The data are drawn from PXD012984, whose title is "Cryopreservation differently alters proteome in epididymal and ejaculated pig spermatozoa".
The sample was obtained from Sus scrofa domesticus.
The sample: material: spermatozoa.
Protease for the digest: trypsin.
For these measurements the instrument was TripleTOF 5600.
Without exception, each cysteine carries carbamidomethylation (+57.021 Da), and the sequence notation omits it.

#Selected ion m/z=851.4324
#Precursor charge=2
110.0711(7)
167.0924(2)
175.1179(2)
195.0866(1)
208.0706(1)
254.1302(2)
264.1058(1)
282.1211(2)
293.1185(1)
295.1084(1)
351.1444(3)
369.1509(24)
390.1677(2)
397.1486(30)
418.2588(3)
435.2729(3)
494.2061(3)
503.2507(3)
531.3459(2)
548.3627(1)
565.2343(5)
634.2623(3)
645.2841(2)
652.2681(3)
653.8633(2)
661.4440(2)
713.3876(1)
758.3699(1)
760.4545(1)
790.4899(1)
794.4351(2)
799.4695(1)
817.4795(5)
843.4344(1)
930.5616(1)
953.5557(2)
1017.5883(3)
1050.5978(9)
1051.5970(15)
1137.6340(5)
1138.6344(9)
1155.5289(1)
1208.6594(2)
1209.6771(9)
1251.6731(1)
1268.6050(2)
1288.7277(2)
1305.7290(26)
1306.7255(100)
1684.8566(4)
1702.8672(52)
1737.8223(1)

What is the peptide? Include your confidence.
DSGHPASPYEIIFLR (prob. 99%)

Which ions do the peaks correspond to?
110.0711: imm(H); 175.1179: y1; 282.1211: internal SGH; 369.1509: a4; 390.1677: internal PYE; 397.1486: b4; 435.2729: y3; 494.2061: b5; 503.2507: internal PYEI; 548.3627: y4; 565.2343: b6; 634.2623: b7-H2O; 652.2681: b7; 661.4440: y5; 713.3876: y12-NH3²⁺; 790.4899: y6; 953.5557: y7; 1050.5978: y8; 1137.6340: y9; 1208.6594: y10; 1305.7290: y11